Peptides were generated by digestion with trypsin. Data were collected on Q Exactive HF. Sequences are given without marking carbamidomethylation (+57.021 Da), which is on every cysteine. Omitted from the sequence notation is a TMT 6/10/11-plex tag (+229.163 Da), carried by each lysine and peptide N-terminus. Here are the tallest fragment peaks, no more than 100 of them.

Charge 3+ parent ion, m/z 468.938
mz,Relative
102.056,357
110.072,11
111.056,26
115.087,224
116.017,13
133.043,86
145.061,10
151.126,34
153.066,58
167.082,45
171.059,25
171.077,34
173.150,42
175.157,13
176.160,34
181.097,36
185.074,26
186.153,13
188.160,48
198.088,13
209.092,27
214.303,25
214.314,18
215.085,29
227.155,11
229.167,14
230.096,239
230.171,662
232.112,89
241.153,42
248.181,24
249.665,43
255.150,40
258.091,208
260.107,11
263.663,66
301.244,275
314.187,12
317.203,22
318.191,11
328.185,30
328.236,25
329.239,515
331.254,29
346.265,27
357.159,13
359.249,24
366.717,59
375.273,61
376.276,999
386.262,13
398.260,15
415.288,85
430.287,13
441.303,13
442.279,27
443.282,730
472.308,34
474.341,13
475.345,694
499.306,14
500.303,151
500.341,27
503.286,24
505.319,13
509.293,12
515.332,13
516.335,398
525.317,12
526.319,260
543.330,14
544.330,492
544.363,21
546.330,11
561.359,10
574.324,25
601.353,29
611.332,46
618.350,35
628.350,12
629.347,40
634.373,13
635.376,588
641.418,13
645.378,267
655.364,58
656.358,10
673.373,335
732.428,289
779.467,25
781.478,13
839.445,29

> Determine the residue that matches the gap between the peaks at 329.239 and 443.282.
The gap amounts to 114.043; the matching residue is asparagine (N) at residue mass 114.043.

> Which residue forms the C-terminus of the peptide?
K (lysine).

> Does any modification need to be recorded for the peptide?
No, nothing to report.

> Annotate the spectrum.
376.276 (y1), 475.345 (y2), 635.376 (y3), 318.191 (y3^2), 732.428 (y4), 366.717 (y4^2), 329.239 (b1), 443.282 (b2), 544.330 (b3), 673.373 (b4), 359.249 (y1-NH3), 618.350 (y3-NH3), 526.319 (b3-H2O), 655.364 (b4-H2O), 301.244 (a1), 415.288 (a2), 516.335 (a3), 645.378 (a4), 230.096 (internal PC-CO), 232.112 (internal CV-CO), 258.091 (internal PC), 260.107 (internal CV), 357.159 (internal PCV), 102.056 (imm. E), 133.043 (imm. C(cam)), 230.171 (intact tag)

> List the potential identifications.
VNTEPCVK
Posterior probability: 99%

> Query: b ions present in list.
b1, b2, b3 and b4.

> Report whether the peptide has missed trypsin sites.
Missed cleavages: none.

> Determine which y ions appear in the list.
y1, y2, y3 and y4.

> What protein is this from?
Titin (Ttn, A2ASS6), residues 30092 to 30099.